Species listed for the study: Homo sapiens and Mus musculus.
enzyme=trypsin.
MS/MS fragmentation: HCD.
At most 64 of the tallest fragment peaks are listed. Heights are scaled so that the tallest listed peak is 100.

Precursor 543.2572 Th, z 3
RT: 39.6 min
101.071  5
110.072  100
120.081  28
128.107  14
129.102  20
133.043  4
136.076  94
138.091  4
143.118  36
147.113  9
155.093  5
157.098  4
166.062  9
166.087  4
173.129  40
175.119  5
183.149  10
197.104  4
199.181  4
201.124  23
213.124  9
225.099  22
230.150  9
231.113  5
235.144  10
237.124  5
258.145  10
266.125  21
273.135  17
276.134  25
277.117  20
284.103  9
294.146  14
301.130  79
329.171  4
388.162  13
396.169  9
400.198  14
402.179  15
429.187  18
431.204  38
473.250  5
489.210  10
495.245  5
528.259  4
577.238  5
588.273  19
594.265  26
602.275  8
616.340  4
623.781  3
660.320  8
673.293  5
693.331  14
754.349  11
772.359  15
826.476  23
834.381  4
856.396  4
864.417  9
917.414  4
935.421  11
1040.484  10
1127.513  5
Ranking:
#1 VTYHSPSYVYHQF, near certain, 99%
Modifications: none
Molecular formula: C78H102N18O21
Precursor error: +1.9 ppm
Backbone bonds with an ion: 9 of 12
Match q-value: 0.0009
Peptide ends: one end was not made by the enzyme
Residues whose order the peaks leave open: V1-T2, Y3-H4, P6-S7
Annotation: 166.087 = y1, 294.146 = y2, 431.204 = y3, 594.265 = y4, 693.331 = y5, 856.396 = y6, 1040.484 = y8, 1127.513 = y9, 201.124 = b2, 588.273 = b5, 772.359 = b7, 935.421 = b8, 276.134 = y2-H2O, 277.117 = y2-NH3, 577.238 = y4-NH3, 623.781 = y10-H2O++, 754.349 = b7-H2O, 917.414 = b8-H2O, 173.129 = a2, 197.104 = internal HS-CO, 225.099 = internal HS, 266.125 = internal HQ, 273.135 = internal YH-CO, 301.130 = internal YH, 388.162 = internal YHS, 400.198 = internal VYH, 402.179 = internal TYH, 429.187 = internal YHQ, 489.210 = internal TYHS, 528.259 = internal VYHQ, 101.071 = imm(Q), 110.072 = imm(H), 120.081 = imm(F), 136.076 = imm(Y)